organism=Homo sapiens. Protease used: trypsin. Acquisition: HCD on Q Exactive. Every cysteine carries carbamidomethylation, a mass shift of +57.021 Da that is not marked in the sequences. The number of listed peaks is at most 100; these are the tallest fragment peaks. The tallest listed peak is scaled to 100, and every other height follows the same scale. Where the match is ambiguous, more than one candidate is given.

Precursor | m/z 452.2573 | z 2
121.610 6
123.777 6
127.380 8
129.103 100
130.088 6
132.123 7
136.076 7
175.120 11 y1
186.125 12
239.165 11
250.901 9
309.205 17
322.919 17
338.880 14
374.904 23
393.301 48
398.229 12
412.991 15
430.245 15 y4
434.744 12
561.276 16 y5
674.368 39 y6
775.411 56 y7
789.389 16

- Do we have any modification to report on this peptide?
  None to report.

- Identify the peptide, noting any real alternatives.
  KTIMPGTR (prob. 99%)

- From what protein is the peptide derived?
  Four and a half LIM domains protein 2 (FHL2, Q14192), residues 106 to 113.

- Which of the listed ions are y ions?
  y1, y4, y5, y6 and y7.

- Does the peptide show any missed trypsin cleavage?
  1 missed: after K1.

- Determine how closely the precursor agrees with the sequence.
  Error -0.8 ppm vs. calculated m/z 452.2577.